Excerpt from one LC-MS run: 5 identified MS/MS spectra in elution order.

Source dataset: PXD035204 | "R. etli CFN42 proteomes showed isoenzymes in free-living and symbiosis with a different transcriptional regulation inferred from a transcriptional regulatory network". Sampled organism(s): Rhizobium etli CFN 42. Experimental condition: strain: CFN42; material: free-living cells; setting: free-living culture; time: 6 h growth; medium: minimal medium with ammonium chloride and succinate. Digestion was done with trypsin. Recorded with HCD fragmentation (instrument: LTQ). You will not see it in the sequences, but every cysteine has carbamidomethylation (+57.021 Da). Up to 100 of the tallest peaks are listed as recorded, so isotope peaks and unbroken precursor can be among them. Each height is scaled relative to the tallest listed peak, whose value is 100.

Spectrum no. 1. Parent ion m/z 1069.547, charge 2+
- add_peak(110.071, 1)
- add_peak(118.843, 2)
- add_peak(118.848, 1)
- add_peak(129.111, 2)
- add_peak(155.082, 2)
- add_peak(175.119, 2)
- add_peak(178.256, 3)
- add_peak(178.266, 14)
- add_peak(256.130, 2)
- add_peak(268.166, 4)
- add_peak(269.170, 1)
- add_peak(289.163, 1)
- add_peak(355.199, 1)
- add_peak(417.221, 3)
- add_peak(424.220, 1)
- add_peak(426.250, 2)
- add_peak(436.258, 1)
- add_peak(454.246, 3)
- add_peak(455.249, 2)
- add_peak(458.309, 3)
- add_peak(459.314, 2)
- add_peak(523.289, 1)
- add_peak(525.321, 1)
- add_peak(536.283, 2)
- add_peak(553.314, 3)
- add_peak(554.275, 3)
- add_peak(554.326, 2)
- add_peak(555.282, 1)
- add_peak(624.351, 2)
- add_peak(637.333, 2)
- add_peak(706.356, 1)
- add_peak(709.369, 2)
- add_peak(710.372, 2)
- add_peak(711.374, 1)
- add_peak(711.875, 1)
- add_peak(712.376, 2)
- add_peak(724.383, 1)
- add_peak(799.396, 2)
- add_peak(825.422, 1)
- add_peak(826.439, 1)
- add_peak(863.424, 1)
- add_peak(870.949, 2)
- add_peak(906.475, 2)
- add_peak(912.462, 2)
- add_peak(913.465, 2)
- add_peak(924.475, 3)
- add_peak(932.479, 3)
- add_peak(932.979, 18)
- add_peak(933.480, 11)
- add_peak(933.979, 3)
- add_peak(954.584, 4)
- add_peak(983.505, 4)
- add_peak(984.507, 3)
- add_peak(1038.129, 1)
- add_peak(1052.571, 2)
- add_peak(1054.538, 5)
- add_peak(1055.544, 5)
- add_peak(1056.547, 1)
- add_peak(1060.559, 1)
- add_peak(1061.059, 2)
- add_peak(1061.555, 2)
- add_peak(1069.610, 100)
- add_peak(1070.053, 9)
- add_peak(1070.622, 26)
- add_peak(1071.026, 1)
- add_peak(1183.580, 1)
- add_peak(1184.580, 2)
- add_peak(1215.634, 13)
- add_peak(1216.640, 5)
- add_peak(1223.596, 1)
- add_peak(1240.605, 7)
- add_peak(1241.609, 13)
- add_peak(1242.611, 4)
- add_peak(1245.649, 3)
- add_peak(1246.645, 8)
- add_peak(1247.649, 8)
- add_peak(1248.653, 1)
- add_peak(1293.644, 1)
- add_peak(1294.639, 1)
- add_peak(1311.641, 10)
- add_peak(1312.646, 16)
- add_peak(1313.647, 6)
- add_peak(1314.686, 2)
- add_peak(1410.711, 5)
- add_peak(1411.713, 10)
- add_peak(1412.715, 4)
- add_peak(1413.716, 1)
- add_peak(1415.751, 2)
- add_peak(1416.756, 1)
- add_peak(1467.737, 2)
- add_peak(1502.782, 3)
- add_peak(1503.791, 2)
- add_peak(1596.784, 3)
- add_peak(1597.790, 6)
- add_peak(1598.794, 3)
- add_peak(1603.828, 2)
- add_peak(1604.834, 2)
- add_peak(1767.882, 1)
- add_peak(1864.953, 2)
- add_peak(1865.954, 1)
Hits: {"SSVPGLWVAGEAASTGLHGANR as its M+1 isotope": 0.99}
Theoretical neutral mass: 2136.0712 Da
Intensity explained: 42%
Bond coverage: 15 of 21
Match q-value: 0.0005
Precursor neutral mass: 2137.079 Da (M+1 peak)
Assignments: immonium H at 110.071 | y1 at 175.119 | b3-18 at 256.130 | int(PGL) at 268.166 | int(PGL) isotope at 269.170 | y2 at 289.163 | y4 at 417.221 | int(PGLW) at 454.246 | int(PGLW) isotope at 455.249 | b6-18 at 523.289 | int(PGLWV) at 553.314 | y5 at 554.275 | y5 isotope at 555.282 | int(PGLWVA) at 624.351 | b7-18 at 709.369 | b7-18 isotope at 710.372 | b7-18 2nd isotope at 711.374 | y7 at 724.383 | y8 at 825.422 | b8 at 826.439 | y9 at 912.462 | y9 isotope at 913.465 | y19^2+ at 932.479 | y19^2+ isotope at 932.979 | y19^2+ 2nd isotope at 933.480 | y19^2+ 3rd isotope at 933.979 | y10 at 983.505 | y10 isotope at 984.507 | y11 at 1054.538 | y11 isotope at 1055.544 | y11 2nd isotope at 1056.547 | y12 at 1183.580 | y12 isotope at 1184.580 | y13-17 at 1223.596 | y13 at 1240.605 | y13 isotope at 1241.609 | y13 2nd isotope at 1242.611 | y14-18 at 1293.644 | b14-18 at 1294.639 | y14 at 1311.641 | b14 at 1312.646 | b14 isotope at 1313.647 | y15 at 1410.711 | y15 isotope at 1411.713 | y15 2nd isotope at 1412.715 | y15 3rd isotope at 1413.716 | y16 at 1596.784 | y16 isotope at 1597.790 | y16 2nd isotope at 1598.794

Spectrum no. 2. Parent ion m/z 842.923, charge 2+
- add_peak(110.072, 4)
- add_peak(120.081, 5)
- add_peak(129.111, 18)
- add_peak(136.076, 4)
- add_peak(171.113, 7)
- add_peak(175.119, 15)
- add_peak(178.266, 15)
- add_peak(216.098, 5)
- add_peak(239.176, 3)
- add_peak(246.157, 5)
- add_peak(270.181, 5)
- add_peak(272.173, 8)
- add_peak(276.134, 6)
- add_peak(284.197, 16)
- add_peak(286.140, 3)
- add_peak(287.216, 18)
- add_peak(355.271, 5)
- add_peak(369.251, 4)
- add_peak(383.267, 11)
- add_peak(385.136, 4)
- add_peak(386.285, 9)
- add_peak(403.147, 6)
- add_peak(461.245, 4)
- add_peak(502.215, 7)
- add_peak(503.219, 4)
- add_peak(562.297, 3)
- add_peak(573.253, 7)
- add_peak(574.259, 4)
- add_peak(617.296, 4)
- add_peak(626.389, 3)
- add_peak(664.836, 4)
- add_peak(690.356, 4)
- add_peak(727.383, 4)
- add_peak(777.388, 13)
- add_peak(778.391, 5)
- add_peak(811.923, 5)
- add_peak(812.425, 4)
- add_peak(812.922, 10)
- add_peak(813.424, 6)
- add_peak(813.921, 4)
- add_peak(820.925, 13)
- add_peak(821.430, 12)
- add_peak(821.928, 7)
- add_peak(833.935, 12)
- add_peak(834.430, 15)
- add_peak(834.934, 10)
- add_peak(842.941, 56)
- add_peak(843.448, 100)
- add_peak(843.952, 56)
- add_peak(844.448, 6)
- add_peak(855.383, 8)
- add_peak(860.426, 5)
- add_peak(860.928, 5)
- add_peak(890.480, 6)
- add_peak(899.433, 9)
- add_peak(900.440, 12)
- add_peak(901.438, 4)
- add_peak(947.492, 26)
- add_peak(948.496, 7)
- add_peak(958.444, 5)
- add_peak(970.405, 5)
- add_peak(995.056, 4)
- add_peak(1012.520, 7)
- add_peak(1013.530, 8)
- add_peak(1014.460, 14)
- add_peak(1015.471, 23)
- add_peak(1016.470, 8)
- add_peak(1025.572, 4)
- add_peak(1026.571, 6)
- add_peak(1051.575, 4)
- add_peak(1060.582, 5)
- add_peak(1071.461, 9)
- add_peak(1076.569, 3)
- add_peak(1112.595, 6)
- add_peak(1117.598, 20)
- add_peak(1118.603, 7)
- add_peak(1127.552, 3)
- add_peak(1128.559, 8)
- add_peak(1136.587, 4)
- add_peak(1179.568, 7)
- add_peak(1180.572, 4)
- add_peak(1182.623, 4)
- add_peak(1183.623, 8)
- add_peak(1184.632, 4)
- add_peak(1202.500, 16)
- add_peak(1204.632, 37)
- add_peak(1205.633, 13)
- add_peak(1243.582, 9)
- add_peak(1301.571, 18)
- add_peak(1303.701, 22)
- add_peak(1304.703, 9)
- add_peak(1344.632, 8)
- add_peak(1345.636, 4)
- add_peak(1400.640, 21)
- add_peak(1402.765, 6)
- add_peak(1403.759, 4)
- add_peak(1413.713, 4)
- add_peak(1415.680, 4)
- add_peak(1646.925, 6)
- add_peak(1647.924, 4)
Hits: {"IGVATDIGGGSSYSMLR as its M+1 isotope": 0.90}
Theoretical neutral mass: 1682.8298 Da
Intensity explained: 9%
Bond coverage: 5 of 16
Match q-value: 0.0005
Precursor neutral mass: 1683.831 Da (M+1 peak)
Assignments: immonium Y at 136.076 | b2 at 171.113 | y1 at 175.119 | b3 at 270.181 | y10 at 1014.460 | y10 isotope at 1015.471 | y10 2nd isotope at 1016.470 | y11 at 1127.552 | y11 isotope at 1128.559

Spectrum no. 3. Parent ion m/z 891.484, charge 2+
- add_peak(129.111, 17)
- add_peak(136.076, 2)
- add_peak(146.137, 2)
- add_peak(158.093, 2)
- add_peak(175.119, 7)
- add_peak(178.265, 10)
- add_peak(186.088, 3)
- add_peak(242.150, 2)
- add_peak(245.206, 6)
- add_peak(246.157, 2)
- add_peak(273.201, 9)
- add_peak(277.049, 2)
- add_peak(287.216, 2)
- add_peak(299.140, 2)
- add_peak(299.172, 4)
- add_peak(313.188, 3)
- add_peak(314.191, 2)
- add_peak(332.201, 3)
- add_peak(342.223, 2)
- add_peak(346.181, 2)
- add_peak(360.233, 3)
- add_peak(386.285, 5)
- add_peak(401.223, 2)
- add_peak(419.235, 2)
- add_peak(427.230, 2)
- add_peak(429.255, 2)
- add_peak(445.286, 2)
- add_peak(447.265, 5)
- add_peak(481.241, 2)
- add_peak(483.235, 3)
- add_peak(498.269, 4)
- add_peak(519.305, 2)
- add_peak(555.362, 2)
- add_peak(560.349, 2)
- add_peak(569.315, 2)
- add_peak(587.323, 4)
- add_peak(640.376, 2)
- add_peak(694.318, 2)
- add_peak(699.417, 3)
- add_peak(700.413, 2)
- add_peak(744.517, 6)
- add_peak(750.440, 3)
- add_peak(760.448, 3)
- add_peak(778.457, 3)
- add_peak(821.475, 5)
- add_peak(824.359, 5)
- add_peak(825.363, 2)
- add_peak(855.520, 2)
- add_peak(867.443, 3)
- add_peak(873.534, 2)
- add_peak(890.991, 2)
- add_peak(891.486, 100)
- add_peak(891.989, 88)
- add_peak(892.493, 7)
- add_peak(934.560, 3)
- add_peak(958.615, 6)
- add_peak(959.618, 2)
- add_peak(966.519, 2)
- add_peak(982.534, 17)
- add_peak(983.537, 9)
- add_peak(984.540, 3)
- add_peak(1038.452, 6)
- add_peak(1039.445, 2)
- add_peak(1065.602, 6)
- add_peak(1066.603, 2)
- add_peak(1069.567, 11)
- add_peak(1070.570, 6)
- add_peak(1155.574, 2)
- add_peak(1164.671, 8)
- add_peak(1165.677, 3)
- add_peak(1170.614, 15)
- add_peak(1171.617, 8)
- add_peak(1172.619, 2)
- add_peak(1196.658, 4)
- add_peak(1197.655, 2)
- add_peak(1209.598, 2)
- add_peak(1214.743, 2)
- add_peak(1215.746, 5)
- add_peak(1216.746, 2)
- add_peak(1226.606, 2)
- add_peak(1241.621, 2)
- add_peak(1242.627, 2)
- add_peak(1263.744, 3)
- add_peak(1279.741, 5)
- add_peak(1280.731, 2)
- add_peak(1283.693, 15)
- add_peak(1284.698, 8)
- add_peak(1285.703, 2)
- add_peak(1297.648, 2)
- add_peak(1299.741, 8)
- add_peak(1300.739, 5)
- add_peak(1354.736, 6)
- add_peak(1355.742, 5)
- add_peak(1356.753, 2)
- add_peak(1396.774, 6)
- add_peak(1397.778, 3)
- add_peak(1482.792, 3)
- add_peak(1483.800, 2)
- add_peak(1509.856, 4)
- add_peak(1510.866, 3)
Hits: {"NALQALTSPGEGSPGIIR as its M+1 isotope": 0.99}
Theoretical neutral mass: 1779.9479 Da
Intensity explained: 25%
Bond coverage: 10 of 17
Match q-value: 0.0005
Precursor neutral mass: 1780.953 Da (M+1 peak)
Assignments: a2 at 158.093 | y1 at 175.119 | b2 at 186.088 | b3 at 299.172 | int(ALQ) at 313.188 | b4 at 427.230 | b5-17 at 481.241 | b5 at 498.269 | y5 at 555.362 | y7 at 699.417 | y10 at 982.534 | y10 isotope at 983.537 | y10 2nd isotope at 984.540 | y11 at 1069.567 | y11 isotope at 1070.570 | y12 at 1170.614 | y12 isotope at 1171.617 | y12 2nd isotope at 1172.619 | b13 at 1226.606 | y13 at 1283.693 | y13 isotope at 1284.698 | y13 2nd isotope at 1285.703 | y14 at 1354.736 | y14 isotope at 1355.742 | y14 2nd isotope at 1356.753 | y15 at 1482.792 | y15 isotope at 1483.800

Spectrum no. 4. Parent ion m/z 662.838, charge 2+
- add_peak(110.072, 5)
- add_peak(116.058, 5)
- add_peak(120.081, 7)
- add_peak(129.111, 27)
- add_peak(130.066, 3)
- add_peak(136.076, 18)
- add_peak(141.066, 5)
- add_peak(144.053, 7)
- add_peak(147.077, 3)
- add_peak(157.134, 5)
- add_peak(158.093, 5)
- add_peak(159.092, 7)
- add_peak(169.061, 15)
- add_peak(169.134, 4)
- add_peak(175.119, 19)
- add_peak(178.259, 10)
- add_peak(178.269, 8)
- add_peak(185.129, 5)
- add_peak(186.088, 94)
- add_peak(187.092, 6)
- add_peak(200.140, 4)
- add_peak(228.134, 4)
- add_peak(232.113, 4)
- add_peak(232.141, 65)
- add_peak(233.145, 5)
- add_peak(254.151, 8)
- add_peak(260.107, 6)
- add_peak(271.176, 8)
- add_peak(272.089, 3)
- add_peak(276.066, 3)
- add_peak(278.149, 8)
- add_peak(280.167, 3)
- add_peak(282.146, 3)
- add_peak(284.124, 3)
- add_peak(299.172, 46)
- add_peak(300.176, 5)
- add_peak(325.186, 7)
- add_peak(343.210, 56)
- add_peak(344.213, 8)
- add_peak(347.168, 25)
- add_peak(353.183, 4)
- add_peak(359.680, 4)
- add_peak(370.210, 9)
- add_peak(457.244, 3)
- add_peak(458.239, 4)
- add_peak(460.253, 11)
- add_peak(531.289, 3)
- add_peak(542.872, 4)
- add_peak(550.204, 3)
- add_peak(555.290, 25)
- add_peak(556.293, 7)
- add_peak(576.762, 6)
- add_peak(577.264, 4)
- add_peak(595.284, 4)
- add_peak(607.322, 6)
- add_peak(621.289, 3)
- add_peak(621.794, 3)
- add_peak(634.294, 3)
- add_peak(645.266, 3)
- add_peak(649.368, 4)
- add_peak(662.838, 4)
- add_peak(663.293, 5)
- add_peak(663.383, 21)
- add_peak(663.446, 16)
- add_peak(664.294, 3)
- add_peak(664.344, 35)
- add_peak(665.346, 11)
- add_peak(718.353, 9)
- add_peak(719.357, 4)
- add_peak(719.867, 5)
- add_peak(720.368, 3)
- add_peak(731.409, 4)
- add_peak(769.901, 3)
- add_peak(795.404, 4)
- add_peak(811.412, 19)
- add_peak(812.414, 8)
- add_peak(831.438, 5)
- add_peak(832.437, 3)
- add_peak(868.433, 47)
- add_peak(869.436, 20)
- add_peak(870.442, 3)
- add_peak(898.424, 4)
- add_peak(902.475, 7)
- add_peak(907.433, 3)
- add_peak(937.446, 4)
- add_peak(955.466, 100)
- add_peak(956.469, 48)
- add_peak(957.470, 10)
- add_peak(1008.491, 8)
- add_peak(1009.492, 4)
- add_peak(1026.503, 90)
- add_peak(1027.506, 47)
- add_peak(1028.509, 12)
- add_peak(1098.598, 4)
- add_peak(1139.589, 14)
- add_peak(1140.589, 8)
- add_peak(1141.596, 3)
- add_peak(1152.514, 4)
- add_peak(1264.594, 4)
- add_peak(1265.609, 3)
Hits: {"ANIASGFGFLN[Deamidated]GR": 0.99}
Theoretical neutral mass: 1323.6571 Da
Intensity explained: 65%
Bond coverage: 10 of 12
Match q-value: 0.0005
Precursor neutral mass: 1323.661 Da
Assignments: immonium F at 120.081 | int(IA-28) at 157.134 | a2 at 158.093 | b2-17 at 169.061 | y1 at 175.119 | int(IA) at 185.129 | b2 at 186.088 | b2 isotope at 187.092 | int(NI-28) at 200.140 | int(NI) at 228.134 | y2 at 232.141 | y2 isotope at 233.145 | a3 at 271.176 | b3-17 at 282.146 | b3 at 299.172 | b3 isotope at 300.176 | y3 at 347.168 | b4-17 at 353.183 | b4 at 370.210 | b5 at 457.244 | y4 at 460.253 | y5 at 607.322 | prec^2+ at 662.838 | b8 at 718.353 | b8 isotope at 719.357 | y7 at 811.412 | y7 isotope at 812.414 | y8 at 868.433 | y8 isotope at 869.436 | y8 2nd isotope at 870.442 | y9 at 955.466 | y9 isotope at 956.469 | y9 2nd isotope at 957.470 | y10-18 at 1008.491 | y10-18 isotope at 1009.492 | y10 at 1026.503 | y10 isotope at 1027.506 | y10 2nd isotope at 1028.509 | y11 at 1139.589 | y11 isotope at 1140.589 | y11 2nd isotope at 1141.596

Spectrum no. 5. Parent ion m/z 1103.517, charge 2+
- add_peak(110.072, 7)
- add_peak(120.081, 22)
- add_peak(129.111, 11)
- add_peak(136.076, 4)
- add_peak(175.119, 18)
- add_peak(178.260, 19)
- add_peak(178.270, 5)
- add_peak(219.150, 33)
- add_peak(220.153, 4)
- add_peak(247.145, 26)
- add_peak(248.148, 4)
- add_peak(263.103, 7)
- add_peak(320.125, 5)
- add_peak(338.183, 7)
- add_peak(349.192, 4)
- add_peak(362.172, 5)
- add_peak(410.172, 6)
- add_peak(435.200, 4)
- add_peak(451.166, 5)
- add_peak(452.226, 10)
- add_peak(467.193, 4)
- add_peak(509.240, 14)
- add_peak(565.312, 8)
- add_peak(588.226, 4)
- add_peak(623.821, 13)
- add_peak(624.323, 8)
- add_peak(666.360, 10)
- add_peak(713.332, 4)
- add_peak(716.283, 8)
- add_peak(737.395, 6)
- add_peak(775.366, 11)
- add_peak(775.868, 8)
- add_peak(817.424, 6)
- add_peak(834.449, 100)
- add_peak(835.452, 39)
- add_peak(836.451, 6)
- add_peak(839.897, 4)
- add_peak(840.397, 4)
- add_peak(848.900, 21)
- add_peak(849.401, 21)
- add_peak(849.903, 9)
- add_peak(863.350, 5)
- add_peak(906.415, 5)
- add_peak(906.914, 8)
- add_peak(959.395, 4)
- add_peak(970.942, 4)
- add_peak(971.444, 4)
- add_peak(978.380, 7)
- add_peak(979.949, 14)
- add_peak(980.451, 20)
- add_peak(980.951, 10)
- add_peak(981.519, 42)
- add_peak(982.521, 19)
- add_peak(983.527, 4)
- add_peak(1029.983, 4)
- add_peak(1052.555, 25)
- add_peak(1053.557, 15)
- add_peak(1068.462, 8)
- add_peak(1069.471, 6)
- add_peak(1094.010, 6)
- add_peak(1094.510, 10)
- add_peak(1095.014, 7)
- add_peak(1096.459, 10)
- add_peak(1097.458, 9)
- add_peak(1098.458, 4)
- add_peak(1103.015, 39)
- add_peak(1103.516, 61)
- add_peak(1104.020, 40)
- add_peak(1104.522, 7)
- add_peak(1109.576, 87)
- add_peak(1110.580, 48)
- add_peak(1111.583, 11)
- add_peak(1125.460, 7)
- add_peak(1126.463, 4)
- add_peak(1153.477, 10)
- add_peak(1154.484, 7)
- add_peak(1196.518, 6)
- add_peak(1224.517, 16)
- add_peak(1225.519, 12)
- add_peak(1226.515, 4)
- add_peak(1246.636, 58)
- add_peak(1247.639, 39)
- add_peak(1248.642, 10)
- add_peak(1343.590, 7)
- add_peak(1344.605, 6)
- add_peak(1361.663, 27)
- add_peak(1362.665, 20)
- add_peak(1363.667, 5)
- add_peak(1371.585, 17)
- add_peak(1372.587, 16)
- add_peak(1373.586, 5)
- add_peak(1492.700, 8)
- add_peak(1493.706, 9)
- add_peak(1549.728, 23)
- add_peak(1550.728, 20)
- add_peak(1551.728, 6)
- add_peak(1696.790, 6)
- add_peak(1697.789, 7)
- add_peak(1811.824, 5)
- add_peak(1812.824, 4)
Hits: {"FVFDFGMDHGAFPATLNYR as its M+1 isotope": 0.99}
Theoretical neutral mass: 2204.0149 Da
Intensity explained: 94%
Bond coverage: 17 of 18
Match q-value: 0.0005
Precursor neutral mass: 2205.019 Da (M+1 peak)
Assignments: immonium H at 110.072 | immonium F at 120.081 | immonium Y at 136.076 | y1 at 175.119 | a2 at 219.150 | a2 isotope at 220.153 | b2 at 247.145 | b2 isotope at 248.148 | int(FD) at 263.103 | int(DFG) at 320.125 | y2 at 338.183 | int(VFD) at 362.172 | int(FDF) at 410.172 | y3-17 at 435.200 | int(DFGM) at 451.166 | y3 at 452.226 | int(FDFG) at 467.193 | b4 at 509.240 | y4 at 565.312 | y11^2+ at 623.821 | y11^2+ isotope at 624.323 | y5 at 666.360 | b6 at 713.332 | y6 at 737.395 | y14^2+ at 775.366 | y14^2+ isotope at 775.868 | y7-17 at 817.424 | y7 at 834.449 | y7 isotope at 835.452 | y7 2nd isotope at 836.451 | y15-18^2+ at 839.897 | y15-18^2+ isotope at 840.397 | y15^2+ at 848.900 | y15^2+ isotope at 849.401 | y15^2+ 2nd isotope at 849.903 | y16^2+ at 906.415 | y16^2+ isotope at 906.914 | b8 at 959.395 | y17-18^2+ at 970.942 | y17-18^2+ isotope at 971.444 | y17^2+ at 979.949 | y17^2+ isotope at 980.451 | y17^2+ 2nd isotope at 980.951 | y8 at 981.519 | y8 isotope at 982.521 | y8 2nd isotope at 983.527 | y9 at 1052.555 | y9 isotope at 1053.557 | a9 at 1068.462 | a9 isotope at 1069.471 | prec-18^2+ at 1094.010 | prec-17^2+ at 1094.510 | prec-17^2+ isotope at 1095.014 | b9 at 1096.459 | b9 isotope at 1097.458 | b9 2nd isotope at 1098.458 | prec^2+ at 1103.015 | prec^2+ isotope at 1103.516 | prec^2+ 2nd isotope at 1104.020 | prec^2+ 3rd isotope at 1104.522 | y10 at 1109.576 | y10 isotope at 1110.580 | y10 2nd isotope at 1111.583 | b10 at 1153.477 | b10 isotope at 1154.484 | a11 at 1196.518 | b11 at 1224.517 | b11 isotope at 1225.519 | b11 2nd isotope at 1226.515 | y11 at 1246.636 | y11 isotope at 1247.639 | y11 2nd isotope at 1248.642 | a12 at 1343.590 | y12 at 1361.663 | y12 isotope at 1362.665 | y12 2nd isotope at 1363.667 | b12 at 1371.585 | b12 isotope at 1372.587 | b12 2nd isotope at 1373.586 | y13 at 1492.700 | y13 isotope at 1493.706 | y14 at 1549.728 | y14 isotope at 1550.728 | y14 2nd isotope at 1551.728 | y15 at 1696.790 | y15 isotope at 1697.789 | y16 at 1811.824 | y16 isotope at 1812.824